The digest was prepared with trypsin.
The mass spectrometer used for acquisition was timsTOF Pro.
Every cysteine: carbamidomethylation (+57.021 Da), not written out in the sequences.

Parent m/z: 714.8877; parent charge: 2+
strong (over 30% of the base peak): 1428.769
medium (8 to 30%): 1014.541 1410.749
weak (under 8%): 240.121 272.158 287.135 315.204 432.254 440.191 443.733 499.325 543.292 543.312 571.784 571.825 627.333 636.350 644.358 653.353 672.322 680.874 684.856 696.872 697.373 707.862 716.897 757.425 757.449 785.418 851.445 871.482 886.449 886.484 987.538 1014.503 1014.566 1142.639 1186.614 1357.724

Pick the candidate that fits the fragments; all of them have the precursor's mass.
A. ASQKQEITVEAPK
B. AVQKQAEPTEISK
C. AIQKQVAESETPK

Answer A: ASQKQEITVEAPK. Matching the b and y ions to the spectrum gives 15 for A, 1 for B and 1 for C.

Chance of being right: 0.99
Annotated peaks: {"y3": 315.204, "y5": 543.312, "y6": 644.358, "y7": 757.449, "y8": 886.484, "y9": 1014.541, "y10": 1142.639, "y10²⁺": 571.825, "y12": 1357.724, "b3": 287.135, "b5": 543.292, "b6": 672.322, "b7": 785.418, "b8": 886.449, "b8²⁺": 443.733, "y6-NH3": 627.333, "prec": 1428.769}